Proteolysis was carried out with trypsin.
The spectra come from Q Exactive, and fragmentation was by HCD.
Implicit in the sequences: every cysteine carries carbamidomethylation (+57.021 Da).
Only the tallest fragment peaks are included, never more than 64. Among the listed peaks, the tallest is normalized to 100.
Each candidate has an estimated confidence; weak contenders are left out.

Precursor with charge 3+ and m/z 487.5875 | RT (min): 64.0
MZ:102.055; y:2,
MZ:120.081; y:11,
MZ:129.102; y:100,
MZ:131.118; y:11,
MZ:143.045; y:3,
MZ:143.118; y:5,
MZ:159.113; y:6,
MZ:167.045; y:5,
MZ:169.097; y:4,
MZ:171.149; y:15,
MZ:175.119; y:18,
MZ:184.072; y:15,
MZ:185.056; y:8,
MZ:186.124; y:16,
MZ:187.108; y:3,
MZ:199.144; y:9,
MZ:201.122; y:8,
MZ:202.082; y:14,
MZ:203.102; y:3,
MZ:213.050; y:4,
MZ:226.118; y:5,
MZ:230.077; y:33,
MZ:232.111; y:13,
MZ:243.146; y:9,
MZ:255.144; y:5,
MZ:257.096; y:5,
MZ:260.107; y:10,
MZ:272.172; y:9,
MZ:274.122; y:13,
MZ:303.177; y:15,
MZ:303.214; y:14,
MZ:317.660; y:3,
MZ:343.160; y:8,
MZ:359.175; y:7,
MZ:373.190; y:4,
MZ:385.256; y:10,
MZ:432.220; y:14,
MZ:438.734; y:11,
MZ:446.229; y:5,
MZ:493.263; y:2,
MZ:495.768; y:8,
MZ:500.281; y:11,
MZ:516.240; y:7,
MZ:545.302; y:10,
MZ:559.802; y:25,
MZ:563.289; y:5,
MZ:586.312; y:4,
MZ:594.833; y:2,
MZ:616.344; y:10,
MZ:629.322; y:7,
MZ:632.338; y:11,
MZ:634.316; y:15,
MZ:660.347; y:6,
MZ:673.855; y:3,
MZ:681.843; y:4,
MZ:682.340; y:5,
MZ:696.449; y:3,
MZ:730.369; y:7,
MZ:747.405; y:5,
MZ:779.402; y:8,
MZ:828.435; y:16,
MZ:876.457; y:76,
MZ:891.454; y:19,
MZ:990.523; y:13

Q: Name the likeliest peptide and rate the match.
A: {"NDLGGKPFSLEGAR": 0.99}

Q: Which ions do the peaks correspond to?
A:
m/z 175.12: y1
m/z 303.18: y3
m/z 432.22: y4
m/z 545.30: y5
m/z 632.34: y6
m/z 779.40: y7
m/z 876.46: y8
m/z 438.73: y8++
m/z 559.80: y11++
m/z 616.34: y12++
m/z 673.86: y13++
m/z 230.08: b2
m/z 343.16: b3
m/z 682.34: b7
m/z 213.05: b2-NH3
m/z 202.08: a2
m/z 243.15: int. GGK
m/z 102.06: immonium E
m/z 120.08: immonium F
Apparently also in the isolation window: VSFGDKPAPGSPFR, charge 3, m/z 487.92; its peaks: b2 187.11, y5 563.29, b6 634.32, y6 660.35, y8 828.44